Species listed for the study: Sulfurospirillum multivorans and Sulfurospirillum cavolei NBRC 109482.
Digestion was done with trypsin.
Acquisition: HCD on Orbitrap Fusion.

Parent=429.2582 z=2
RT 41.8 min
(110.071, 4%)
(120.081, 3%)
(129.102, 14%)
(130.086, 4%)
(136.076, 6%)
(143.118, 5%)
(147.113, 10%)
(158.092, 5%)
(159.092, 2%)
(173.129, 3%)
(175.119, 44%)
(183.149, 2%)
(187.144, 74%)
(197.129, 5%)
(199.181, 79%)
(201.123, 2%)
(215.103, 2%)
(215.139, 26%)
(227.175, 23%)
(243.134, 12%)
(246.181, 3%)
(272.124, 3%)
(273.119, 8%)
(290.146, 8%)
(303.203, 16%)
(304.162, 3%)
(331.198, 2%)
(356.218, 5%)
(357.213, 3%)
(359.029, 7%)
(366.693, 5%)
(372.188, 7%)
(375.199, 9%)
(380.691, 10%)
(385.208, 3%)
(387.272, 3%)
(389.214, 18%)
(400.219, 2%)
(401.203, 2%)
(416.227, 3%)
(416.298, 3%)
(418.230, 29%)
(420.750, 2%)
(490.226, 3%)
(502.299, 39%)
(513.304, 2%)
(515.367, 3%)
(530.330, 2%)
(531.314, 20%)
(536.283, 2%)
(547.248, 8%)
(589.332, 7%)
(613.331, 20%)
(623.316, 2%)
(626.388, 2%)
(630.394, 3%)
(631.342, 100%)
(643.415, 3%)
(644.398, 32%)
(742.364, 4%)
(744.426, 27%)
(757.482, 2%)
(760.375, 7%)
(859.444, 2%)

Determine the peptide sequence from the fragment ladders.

With m/z 429.2582 and charge 2+, the precursor has a neutral mass of 856.502 Da.

y-ion ladder, read starting at the C-terminus, from H2O plus a proton (19.018):
y1 175.119: +156.101 = R
y2 290.146: +115.027 = D
y3 389.214: +99.068 = V
y4 502.299: +113.085 = L/I
y5 631.342: +129.043 = E
y6 744.426: +113.084 = L/I
Spacing between the final y ion and MH+: 113.08 = L/I

b series read N-terminus first; origin at a proton (1.007):
b2 227.175: +226.168 = a gap consistent with L/I + L/I
b3 356.218: +129.043 = E

Sequence matched: LLEIVDR (theoretical mass 856.502 Da). These steps cannot tell L from I.

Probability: 99%
Peak labels:
y1-NH3 158.092
y1 175.119
a2 199.181
internal-VD 215.103
internal-LE-CO 215.139
b2 227.175
internal-LE 243.134
y2-NH3 273.119
y2 290.146
b3 356.218
y3-NH3 372.188
y3 389.214
y4 502.299
y5-H2O 613.331
y5 631.342
y6 744.426